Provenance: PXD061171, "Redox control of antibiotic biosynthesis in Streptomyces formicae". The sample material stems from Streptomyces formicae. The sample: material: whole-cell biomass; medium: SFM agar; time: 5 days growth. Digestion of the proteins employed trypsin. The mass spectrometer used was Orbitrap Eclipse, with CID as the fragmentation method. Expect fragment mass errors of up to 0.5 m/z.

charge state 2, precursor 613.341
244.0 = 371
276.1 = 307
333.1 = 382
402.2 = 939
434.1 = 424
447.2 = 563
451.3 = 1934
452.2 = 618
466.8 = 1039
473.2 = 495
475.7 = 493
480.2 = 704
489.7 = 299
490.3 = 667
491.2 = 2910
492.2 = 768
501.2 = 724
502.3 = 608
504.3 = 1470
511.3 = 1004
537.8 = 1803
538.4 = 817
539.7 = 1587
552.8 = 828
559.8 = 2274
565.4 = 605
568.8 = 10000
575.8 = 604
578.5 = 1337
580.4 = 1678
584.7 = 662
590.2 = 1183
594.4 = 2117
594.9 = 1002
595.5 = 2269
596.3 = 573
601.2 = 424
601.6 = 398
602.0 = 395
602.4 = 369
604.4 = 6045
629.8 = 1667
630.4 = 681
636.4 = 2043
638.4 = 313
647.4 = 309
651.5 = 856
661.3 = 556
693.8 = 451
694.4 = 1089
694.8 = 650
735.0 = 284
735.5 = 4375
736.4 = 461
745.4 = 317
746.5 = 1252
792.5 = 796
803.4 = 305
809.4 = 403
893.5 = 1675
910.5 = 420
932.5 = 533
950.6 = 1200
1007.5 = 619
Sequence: (+304.21)-FLAVGTGGEA
Est. probability: 99%
Mods: a TMTpro tag on the N-terminus | Intensity explained: 34% | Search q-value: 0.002 | Protein: Broad-specificity linear acyl-CoA dehydrogenase FadE5 (KY5_4145c, A0A291QCH4) | Protein's organism: Streptomyces formicae | Measured neutral mass: 1224.667 Da | Specificity: one end was not made by the enzyme | Residues whose order the peaks leave open: E9-A10
Peak annotations:
244.0 = 371 <none>
276.1 = 307 <y3>
333.1 = 382 <y4>
402.2 = 939 <none>
434.1 = 424 <none>
447.2 = 563 <none>
451.3 = 1934 <none>
452.2 = 618 <b1>
466.8 = 1039 <none>
473.2 = 495 <y6-18>
475.7 = 493 <none>
480.2 = 704 <none>
489.7 = 299 <none>
490.3 = 667 <none>
491.2 = 2910 <y6>
492.2 = 768 <y6 isotope>
501.2 = 724 <none>
502.3 = 608 <none>
504.3 = 1470 <none>
511.3 = 1004 <none>
537.8 = 1803 <none>
538.4 = 817 <none>
539.7 = 1587 <none>
552.8 = 828 <none>
559.8 = 2274 <none>
565.4 = 605 <b2>
568.8 = 10000 <none>
575.8 = 604 <none>
578.5 = 1337 <none>
580.4 = 1678 <none>
584.7 = 662 <none>
590.2 = 1183 <y7>
594.4 = 2117 <none>
594.9 = 1002 <none>
595.5 = 2269 <none>
596.3 = 573 <none>
601.2 = 424 <none>
601.6 = 398 <none>
602.0 = 395 <none>
602.4 = 369 <none>
604.4 = 6045 <precursor-18(2+)>
629.8 = 1667 <none>
630.4 = 681 <none>
636.4 = 2043 <b3>
638.4 = 313 <none>
647.4 = 309 <none>
651.5 = 856 <none>
661.3 = 556 <y8>
693.8 = 451 <none>
694.4 = 1089 <none>
694.8 = 650 <none>
735.0 = 284 <none>
735.5 = 4375 <b4>
736.4 = 461 <b4 isotope>
745.4 = 317 <none>
746.5 = 1252 <none>
792.5 = 796 <b5>
803.4 = 305 <none>
809.4 = 403 <none>
893.5 = 1675 <b6>
910.5 = 420 <none>
932.5 = 533 <b7-18>
950.6 = 1200 <b7>
1007.5 = 619 <b8>